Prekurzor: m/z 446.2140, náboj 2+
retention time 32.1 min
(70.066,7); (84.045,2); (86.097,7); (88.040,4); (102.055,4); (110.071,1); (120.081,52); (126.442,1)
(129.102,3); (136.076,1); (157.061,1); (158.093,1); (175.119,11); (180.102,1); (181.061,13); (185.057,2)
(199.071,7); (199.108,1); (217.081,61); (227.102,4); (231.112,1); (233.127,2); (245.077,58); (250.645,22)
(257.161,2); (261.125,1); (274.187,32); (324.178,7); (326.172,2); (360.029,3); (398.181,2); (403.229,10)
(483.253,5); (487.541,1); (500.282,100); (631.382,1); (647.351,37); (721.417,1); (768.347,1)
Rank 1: DEFPEVR (prob. 99%)
Modified residues: none
Formula: C39H58N10O14
Precursor error: +0.1 ppm
Matched intensity: 89%
Backbone bonds with an ion: 5 of 6
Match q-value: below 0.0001
Protein: Protein phosphatase PP2A regulatory subunit A (SMACR_01919, A0A8S8ZHQ9)
Protein positions: 374-380
Order taken from the database: D1-E2
Peak assignments:
mz,ion
175.119,y1+
274.187,y2+
403.229,y3+
500.282,y4+
250.645,y4++
647.351,y5+
324.178,y5++
245.077,b2+
158.093,y1-NH3+
257.161,y2-NH3+
483.253,y4-NH3+
88.040,a1+
217.081,a2+
199.108,internal PE-CO
227.102,internal PE
326.172,internal PEV
70.066,immonium P
84.045,immonium E-H2O
102.055,immonium E
120.081,immonium F

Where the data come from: Sampled organism(s): Sordaria macrospora. The peptides come from proteins digested with trypsin.